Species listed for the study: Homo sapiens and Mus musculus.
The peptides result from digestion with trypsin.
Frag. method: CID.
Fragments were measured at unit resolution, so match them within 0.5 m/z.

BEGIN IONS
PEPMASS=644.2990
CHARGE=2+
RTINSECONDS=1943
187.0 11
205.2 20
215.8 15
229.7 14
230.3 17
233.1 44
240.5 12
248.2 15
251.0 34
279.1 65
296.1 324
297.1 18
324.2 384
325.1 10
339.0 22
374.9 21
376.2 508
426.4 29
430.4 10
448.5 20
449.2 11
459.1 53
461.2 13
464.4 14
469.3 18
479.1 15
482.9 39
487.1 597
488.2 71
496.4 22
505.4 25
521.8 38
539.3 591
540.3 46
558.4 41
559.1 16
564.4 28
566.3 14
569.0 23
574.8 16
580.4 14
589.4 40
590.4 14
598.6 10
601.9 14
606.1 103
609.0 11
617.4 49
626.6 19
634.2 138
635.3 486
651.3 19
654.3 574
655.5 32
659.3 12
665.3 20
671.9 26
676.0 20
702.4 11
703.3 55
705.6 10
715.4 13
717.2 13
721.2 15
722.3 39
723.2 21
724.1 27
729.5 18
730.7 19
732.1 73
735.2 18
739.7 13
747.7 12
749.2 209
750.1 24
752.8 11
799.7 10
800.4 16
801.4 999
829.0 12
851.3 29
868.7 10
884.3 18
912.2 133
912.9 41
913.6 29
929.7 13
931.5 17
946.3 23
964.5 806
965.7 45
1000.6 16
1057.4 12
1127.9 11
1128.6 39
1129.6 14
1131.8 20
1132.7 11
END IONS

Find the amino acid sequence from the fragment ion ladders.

The precursor at m/z 644.2990, charge 2+, has a neutral mass of 1286.583 Da.

y ladder as read from the C-terminus, with water plus a proton (19.018) as the base:
y1 376.2: +357.2 = K(+229.16)
y2 539.3: +163.1 = Y
y3 654.3: +115.0 = D
y4 801.4: +147.1 = F
y5 964.5: +163.1 = Y
The whole peptide (MH+) lies 323.1 above the last y ion, matching perhaps C(+57.02) + Y, or H + W (order unknown)

b-ion ladder, read starting at the N-terminus, from a single proton (1.007):
b2 324.2: +323.2 = perhaps C(+57.02) + Y, or H + W (order unknown)
b3 487.1: +162.9 = Y
b4 634.2: +147.1 = F
b5 749.2: +115.0 = D
b6 912.2: +163.0 = Y
Gap between the last b ion and the whole peptide (MH+, less water): 357.4 = K(+229.16)

What the steps support is (323.2 Da)YFDYK(tmt); they leave the rest open.

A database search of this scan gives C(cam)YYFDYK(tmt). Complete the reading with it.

- C(cam)Y: calculated 323.094, observed 323.2
Whole peptide: calculated 1286.584 Da, measured 1286.583.

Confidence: high
Interpreted peaks: a2 = 296.1, b2 = 324.2, y1 = 376.2, a3 = 459.1, y5^2 = 482.9, b3 = 487.1, b3+i = 488.2, y2 = 539.3, y2+i = 540.3, y6^2 = 564.4, a4 = 606.1, b4 = 634.2, prec-H2O^2 = 635.3, y3 = 654.3, y3+i = 655.5, b5 = 749.2, b5+i = 750.1, y4 = 801.4, b6 = 912.2, y5 = 964.5